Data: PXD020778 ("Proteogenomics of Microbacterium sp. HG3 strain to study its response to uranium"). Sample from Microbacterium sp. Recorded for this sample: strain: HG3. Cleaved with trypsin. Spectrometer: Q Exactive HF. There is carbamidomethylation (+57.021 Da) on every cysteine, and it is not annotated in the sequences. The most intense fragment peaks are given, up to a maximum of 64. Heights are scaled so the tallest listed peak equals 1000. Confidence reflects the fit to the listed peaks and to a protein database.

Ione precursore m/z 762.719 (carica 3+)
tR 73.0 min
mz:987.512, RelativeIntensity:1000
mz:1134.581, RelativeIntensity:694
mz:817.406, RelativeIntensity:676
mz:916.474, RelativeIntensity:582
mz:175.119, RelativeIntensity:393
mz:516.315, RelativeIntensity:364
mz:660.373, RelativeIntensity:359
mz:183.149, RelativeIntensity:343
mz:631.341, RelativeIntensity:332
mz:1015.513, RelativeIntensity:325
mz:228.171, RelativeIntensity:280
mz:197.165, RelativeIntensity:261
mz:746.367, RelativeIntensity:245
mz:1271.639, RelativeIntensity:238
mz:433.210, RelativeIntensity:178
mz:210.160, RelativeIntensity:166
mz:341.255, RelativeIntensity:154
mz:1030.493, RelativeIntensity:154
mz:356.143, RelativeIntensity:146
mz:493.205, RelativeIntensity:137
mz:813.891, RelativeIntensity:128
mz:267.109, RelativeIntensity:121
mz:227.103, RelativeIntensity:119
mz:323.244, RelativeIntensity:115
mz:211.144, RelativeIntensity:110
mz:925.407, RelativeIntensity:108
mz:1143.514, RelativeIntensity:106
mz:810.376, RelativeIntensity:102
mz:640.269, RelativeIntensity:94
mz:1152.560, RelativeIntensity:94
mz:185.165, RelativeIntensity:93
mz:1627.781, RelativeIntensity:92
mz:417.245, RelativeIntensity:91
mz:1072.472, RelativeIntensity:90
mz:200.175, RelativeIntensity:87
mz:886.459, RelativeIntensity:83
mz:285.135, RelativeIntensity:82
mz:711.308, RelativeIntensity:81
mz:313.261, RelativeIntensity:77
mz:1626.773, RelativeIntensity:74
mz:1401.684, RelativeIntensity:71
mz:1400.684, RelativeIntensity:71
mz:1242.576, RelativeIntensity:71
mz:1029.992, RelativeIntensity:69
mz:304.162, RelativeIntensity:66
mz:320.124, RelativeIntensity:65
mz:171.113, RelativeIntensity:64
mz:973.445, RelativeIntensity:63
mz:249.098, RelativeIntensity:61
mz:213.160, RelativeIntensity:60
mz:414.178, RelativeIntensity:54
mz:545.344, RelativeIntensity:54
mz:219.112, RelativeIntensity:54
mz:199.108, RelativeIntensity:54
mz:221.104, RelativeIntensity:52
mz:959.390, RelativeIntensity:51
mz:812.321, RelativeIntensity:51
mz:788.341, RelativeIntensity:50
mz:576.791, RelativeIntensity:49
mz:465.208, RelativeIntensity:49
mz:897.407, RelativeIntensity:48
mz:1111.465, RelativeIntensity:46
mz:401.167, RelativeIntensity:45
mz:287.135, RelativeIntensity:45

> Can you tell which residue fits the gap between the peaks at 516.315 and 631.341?
The peaks are 115.026 apart, matching aspartate (D) with residue mass 115.027.

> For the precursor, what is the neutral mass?
It is 2285.135 Da, since (m/z − 1.00728) × 3 gives that value.

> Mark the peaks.
y9 = 987.512, y10 = 1134.581, y7 = 817.406, y8 = 916.474, y1 = 175.119, y4 = 516.315, b6 = 660.373, y5 = 631.341, b9 = 1015.513, b2 = 228.171, y6 = 746.367, y11 = 1271.639, internal LGFD = 433.210, b2-18 = 210.160, b3 = 341.255, y18(2+) isotope = 1030.493, internal PEE = 356.143, internal PEEH = 493.205, y14(2+) = 813.891, internal EH = 267.109, internal PE = 227.103, b3-18 = 323.244, b2-17 = 211.144, internal PEEHF = 640.269, b10 = 1152.560, internal VL-28 = 185.165, y14 isotope = 1627.781, y3 = 417.245, a2 = 200.175, b8 = 886.459, internal HF = 285.135, internal PEEHFA = 711.308, a3 = 313.261, y14 = 1626.773, y12 isotope = 1401.684, y12 = 1400.684, y18(2+) = 1029.992, y2 = 304.162, internal GFD = 320.124, internal LG = 171.113, y17(2+) = 973.445, internal EH-18 = 249.098, internal VL = 213.160, internal EHF = 414.178, b5 = 545.344, internal FA = 219.112, internal PE-28 = 199.108, b10(2+) = 576.791, internal VADD = 401.167, y2-17 = 287.135

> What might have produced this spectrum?
KVLGFDPEEHFAVADDVIER
Reliability: very high, 99%
Next best: nothing close

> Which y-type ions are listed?
y1, y2, y3, y4, y5, y6, y7, y8, y9, y10, y11, y12, y14, y17 and y18.